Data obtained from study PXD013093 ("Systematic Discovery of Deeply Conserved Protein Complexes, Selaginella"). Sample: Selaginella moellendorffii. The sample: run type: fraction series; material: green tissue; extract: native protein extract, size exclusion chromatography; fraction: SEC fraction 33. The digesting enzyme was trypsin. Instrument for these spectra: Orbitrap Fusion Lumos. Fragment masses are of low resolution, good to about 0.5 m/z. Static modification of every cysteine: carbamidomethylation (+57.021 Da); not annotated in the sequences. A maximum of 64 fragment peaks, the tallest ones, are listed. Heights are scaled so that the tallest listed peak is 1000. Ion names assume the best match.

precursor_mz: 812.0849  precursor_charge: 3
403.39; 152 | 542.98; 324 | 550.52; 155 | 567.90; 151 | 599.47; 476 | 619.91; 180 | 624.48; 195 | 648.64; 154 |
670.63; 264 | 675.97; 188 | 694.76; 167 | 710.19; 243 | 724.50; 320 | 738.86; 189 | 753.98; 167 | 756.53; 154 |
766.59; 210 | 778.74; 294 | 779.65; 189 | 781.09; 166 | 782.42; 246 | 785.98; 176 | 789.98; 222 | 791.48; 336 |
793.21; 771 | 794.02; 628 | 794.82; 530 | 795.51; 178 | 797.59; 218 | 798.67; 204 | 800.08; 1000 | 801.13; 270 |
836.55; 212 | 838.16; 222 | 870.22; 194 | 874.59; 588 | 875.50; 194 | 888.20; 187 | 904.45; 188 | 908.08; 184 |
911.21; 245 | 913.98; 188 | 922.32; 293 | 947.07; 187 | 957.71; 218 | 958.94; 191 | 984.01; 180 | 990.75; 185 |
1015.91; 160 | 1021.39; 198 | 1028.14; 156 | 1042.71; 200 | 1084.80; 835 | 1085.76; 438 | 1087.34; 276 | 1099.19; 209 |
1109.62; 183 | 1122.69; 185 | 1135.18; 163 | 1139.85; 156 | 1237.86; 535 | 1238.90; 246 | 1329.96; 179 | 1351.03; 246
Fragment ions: 542.98 = y10^2+; 599.47 = y11^2+; 675.97 = b13^2+; 724.50 = b14^2+; 766.59 = b7; 781.09 = b15^2+; 791.48 = y15^2+; 874.59 = y8; 875.50 = y8 isotope; 1084.80 = y10; 1085.76 = y10 isotope; 1237.86 = b12; 1238.90 = b12 isotope; 1351.03 = b13
Call: DGM(+15.99)LYVASEVGVLPIPDSDIISK [90%]
Mods: oxidation on M3
Error: -0.8 ppm
Share of listed intensity explained: 30%
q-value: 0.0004
Precursor neutral mass: 2433.233 Da
Order not fixed by the main ion series: D1-A7, E9-V12, P16-K23